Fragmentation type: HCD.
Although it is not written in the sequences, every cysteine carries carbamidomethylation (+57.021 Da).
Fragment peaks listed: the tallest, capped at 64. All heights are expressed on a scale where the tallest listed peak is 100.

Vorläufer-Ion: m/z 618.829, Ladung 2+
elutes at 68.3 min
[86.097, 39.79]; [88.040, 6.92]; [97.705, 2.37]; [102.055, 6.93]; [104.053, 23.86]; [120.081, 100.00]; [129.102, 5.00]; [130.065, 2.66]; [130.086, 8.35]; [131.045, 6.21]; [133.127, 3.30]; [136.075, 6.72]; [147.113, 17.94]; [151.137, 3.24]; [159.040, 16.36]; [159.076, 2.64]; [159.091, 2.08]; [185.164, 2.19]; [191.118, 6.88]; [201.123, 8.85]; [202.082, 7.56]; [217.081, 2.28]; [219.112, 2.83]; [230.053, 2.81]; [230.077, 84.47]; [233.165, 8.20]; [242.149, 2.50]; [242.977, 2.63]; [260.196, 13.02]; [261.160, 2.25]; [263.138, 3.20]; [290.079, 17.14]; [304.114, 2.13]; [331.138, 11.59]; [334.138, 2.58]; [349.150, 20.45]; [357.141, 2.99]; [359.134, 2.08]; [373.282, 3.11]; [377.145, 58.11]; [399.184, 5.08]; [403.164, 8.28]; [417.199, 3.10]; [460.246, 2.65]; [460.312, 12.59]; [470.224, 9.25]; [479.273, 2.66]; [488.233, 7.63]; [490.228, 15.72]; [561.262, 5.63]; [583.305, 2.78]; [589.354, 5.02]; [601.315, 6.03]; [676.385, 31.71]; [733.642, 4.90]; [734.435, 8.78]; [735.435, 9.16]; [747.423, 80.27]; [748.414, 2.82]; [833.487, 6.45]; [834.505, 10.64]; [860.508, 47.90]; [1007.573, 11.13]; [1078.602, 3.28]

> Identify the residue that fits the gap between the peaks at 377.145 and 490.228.
That is a gap of 113.083, so it matches leucine or isoleucine (L/I) (residue mass 113.084).

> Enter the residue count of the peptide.
Residues: 11.

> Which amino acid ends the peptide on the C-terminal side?
Lysine (K).

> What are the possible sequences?
1. [Carbamyl]-DAFLASESLIK (near certain)

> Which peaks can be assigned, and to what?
[(120.081, "imm F"), (230.077, "b2"), (747.423, "y7"), (377.145, "b3"), (860.508, "y8"), (86.097, "imm L/I"), (676.385, "y6"), (349.150, "a3"), (147.113, "y1"), (159.040, "b1"), (490.228, "b4"), (260.196, "y2"), (460.312, "y4"), (1007.573, "y9"), (201.123, "internal SL"), (130.086, "y1-NH3"), (233.165, "internal FL-CO"), (202.082, "a2"), (102.055, "imm E"), (88.040, "imm D"), (191.118, "internal AF-CO"), (131.045, "a1"), (561.262, "b5"), (589.354, "y5"), (129.102, "y1-H2O"), (1078.602, "y10"), (373.282, "y3"), (417.199, "internal SESL"), (219.112, "internal AF"), (159.076, "internal AS"), (217.081, "internal SE"), (261.160, "internal FL"), (304.114, "internal SES"), (359.134, "b3-H2O")]

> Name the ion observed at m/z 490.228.
The peak at m/z 490.228 is the ion b4, which here means the first 4 residues (DAFL), charge 1+.

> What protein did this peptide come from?
Large ribosomal subunit protein uL1 (RPL10A, P62906), residues 108 to 118.